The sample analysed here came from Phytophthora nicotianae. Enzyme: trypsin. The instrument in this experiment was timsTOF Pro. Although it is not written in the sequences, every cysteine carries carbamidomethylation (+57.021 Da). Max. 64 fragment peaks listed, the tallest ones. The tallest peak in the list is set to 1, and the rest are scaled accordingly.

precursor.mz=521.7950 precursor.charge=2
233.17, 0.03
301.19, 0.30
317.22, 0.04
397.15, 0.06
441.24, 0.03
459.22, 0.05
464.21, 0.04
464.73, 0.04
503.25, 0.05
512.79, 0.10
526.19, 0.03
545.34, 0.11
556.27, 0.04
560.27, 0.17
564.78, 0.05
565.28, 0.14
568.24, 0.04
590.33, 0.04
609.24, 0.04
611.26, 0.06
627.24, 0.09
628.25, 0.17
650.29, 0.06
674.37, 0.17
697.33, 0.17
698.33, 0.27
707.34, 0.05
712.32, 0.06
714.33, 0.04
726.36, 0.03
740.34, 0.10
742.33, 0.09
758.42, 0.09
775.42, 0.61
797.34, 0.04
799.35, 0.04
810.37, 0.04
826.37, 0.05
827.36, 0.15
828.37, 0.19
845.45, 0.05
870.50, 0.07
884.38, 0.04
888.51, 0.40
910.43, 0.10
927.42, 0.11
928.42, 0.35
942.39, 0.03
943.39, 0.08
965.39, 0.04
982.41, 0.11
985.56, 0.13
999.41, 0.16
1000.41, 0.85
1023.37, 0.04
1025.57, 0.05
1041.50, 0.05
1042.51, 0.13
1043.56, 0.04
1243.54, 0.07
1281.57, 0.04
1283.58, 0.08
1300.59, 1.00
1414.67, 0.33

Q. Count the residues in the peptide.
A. 10 residues.

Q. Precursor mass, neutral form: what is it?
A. 1041.575 Da, i.e. (m/z − 1.00728) × 2.

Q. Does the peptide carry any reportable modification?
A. None to report.

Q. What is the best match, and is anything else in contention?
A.
#1 GPLTEEVVAK, 99%

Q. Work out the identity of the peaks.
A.
y3	317.22
y5	545.34
y6	674.37
y7	775.42
y8	888.51
y9	985.56
b7	726.36
y8-H2O	870.50
precursor-H2O^2	512.79